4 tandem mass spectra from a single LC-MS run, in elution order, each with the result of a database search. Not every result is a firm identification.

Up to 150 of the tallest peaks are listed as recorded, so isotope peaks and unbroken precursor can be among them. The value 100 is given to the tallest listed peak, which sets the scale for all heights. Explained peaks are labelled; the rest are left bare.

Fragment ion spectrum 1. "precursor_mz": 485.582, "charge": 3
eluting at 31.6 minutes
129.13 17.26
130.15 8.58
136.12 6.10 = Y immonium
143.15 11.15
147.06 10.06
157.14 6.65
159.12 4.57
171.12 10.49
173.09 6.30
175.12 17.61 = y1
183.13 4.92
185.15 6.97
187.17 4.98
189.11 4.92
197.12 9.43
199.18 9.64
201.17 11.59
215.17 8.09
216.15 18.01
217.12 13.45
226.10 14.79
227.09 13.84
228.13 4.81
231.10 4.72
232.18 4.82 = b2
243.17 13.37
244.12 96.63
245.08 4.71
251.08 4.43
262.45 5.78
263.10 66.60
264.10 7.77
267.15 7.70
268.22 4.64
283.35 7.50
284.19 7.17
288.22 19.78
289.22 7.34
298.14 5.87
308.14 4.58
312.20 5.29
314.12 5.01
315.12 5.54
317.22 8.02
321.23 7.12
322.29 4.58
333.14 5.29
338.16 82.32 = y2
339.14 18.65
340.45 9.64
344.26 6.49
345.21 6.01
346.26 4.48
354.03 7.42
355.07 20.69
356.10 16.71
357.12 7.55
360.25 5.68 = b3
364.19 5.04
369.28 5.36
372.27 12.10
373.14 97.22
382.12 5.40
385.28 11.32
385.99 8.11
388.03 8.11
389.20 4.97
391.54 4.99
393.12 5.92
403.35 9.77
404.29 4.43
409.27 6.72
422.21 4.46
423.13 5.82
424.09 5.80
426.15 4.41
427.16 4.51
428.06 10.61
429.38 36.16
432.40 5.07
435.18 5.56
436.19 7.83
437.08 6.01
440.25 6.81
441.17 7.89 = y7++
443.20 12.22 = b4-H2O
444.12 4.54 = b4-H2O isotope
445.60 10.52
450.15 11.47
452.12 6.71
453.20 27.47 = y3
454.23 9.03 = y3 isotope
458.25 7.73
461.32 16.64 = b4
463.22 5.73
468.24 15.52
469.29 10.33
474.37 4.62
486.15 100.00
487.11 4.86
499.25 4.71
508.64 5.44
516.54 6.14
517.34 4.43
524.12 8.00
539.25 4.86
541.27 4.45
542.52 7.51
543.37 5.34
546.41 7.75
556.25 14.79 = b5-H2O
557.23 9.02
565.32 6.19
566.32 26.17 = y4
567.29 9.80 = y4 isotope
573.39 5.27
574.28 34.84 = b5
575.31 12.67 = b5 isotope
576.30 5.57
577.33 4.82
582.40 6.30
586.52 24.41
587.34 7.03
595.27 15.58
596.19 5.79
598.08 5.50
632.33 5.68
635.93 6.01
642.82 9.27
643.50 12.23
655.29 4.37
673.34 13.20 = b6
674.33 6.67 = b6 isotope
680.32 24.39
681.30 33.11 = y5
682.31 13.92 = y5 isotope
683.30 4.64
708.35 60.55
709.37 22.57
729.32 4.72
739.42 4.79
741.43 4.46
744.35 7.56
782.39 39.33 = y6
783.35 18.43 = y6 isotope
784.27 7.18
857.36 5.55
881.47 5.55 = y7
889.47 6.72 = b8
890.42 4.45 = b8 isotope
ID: KCQTLVTDIDYR (prob. 0.99)

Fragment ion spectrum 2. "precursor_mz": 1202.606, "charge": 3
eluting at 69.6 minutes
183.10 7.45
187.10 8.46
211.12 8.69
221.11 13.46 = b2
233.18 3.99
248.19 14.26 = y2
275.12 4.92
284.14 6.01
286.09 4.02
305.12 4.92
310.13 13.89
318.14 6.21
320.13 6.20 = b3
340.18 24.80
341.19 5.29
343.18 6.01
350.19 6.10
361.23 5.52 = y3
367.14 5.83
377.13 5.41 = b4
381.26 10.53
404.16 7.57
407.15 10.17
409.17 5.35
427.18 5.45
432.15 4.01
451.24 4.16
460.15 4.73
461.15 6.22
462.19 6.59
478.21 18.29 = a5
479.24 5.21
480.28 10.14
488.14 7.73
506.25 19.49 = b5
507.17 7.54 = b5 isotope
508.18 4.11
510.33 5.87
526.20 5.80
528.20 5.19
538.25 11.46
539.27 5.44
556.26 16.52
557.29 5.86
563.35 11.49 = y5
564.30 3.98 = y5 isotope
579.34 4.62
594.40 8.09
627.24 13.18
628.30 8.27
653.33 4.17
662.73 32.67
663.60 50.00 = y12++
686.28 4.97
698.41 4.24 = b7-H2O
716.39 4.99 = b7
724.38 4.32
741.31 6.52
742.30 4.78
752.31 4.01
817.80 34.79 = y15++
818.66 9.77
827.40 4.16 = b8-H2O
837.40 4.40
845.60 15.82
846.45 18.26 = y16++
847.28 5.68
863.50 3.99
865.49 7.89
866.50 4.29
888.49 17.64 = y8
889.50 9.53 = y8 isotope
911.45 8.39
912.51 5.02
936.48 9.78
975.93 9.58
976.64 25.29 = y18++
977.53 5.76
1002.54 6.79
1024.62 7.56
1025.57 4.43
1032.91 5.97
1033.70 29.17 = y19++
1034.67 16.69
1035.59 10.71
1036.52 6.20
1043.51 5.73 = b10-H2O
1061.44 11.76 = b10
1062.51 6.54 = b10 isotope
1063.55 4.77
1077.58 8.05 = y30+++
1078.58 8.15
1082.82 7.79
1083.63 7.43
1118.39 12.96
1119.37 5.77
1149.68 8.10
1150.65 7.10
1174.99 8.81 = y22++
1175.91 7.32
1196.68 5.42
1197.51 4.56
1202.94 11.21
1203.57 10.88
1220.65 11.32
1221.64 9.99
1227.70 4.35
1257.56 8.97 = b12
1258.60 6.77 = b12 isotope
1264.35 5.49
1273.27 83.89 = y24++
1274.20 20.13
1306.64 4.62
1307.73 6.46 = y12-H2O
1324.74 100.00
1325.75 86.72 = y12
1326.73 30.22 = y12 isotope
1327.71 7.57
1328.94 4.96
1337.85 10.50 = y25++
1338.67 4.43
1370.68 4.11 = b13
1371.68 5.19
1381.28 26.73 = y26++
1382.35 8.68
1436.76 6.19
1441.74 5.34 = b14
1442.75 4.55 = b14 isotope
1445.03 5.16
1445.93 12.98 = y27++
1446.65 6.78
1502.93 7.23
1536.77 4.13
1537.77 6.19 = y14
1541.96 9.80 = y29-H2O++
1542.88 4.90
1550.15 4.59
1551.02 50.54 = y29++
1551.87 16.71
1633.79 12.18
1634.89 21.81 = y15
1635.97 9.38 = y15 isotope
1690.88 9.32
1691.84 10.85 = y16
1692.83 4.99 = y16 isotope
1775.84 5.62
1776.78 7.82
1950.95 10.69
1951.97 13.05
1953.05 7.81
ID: YGVGEPLESEPVLAVNPYGPPDPPKN(deam)PEVTTITK (prob. 0.70)

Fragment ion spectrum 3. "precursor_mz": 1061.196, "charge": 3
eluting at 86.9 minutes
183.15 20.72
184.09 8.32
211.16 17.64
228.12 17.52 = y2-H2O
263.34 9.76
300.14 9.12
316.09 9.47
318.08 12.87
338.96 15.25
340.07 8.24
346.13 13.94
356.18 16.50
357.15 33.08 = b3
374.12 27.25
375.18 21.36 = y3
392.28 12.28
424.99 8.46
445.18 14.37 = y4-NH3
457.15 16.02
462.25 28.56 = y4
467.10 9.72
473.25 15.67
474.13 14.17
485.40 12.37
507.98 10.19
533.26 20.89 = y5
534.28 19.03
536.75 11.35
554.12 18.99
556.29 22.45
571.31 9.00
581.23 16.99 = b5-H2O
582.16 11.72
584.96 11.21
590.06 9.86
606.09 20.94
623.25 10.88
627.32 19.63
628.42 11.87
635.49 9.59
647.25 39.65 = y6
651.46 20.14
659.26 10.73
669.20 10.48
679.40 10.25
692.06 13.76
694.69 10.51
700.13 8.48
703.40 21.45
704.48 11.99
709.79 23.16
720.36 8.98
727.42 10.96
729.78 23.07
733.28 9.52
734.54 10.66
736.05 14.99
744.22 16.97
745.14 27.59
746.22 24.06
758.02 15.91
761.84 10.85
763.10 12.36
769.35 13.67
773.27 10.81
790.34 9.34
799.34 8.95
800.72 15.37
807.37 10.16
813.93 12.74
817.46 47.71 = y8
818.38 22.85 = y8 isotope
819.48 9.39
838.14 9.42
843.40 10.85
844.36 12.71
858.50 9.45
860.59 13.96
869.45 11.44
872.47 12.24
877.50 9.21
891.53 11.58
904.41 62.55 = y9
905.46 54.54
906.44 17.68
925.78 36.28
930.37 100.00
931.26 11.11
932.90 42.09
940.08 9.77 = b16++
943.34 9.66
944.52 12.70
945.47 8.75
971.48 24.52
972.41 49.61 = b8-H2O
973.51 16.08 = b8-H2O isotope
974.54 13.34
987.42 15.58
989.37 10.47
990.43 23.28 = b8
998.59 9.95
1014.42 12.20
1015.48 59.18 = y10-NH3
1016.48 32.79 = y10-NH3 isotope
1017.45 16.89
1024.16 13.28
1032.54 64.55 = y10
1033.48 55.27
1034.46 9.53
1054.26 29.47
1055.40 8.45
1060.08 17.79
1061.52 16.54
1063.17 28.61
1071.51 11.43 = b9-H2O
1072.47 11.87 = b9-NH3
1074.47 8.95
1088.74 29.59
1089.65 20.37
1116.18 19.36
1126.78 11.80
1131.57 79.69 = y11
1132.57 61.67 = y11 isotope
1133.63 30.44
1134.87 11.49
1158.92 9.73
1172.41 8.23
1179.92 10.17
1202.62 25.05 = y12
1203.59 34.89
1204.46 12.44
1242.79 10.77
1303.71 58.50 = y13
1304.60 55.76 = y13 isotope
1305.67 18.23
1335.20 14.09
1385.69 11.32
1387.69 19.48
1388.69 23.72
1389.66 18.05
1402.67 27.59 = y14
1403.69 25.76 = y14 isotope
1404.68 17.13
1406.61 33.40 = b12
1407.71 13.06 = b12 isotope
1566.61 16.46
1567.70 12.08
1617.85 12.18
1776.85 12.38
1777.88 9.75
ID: ENLQNYN(deam)LVTDTPLYVTAVQSGINASEVK (prob. 0.40); alternatively ENLQN(deam)YNLVTDTPLYVTAVQSGINASEVK (prob. 0.35); alternatively ENLQ(deam)NYNLVTDTPLYVTAVQSGINASEVK (prob. 0.10)

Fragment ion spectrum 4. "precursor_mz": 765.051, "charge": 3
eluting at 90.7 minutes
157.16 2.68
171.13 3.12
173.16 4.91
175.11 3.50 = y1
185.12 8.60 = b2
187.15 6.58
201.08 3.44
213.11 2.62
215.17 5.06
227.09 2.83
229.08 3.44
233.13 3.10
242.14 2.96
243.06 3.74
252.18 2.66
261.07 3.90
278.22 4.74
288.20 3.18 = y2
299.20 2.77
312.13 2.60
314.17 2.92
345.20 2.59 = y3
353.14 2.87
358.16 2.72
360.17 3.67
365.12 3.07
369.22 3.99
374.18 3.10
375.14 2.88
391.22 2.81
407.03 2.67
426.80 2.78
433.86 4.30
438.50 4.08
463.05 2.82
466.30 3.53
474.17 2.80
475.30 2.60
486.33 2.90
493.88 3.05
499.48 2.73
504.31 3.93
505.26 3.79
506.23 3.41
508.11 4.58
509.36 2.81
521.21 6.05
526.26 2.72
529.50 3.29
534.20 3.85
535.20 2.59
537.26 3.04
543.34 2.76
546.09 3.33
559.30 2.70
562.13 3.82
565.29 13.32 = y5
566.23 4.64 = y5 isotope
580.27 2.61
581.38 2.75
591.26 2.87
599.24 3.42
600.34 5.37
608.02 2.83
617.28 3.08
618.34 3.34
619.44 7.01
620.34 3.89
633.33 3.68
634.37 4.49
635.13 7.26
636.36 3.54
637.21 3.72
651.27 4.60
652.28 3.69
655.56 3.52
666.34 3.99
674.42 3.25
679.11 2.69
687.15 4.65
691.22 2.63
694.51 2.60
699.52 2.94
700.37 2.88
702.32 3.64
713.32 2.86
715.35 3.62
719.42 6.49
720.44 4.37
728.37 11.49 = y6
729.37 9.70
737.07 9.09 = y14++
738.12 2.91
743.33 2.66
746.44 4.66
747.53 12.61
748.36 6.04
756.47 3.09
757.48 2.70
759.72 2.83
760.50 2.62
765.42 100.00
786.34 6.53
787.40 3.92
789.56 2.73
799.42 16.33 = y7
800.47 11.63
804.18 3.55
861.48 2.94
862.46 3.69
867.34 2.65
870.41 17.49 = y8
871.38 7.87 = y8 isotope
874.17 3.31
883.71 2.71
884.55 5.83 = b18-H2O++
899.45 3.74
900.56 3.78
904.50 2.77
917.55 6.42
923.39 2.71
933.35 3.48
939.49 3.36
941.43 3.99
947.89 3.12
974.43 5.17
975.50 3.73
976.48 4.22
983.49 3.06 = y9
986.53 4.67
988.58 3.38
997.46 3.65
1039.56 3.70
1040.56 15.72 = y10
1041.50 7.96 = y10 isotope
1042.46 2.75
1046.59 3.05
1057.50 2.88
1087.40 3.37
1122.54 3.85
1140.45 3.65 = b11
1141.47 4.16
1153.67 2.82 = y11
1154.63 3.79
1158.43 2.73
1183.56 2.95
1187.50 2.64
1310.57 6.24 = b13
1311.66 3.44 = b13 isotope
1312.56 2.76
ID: LAACFLDSM(ox)ATLGLAAYGYGIR (prob. 0.99)

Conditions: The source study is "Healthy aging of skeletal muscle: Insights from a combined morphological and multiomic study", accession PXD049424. organism=Homo sapiens. Recorded for this sample: material: skeletal muscle biopsy; clinical group: healthy (no neuromuscular disorder); extract: whole tissue protein lysate, tryptic digest. The enzyme used for digestion was trypsin. For these measurements the instrument was Orbitrap Fusion Lumos and fragmentation was done by HCD. Fragment masses are of low resolution, good to about 0.5 m/z.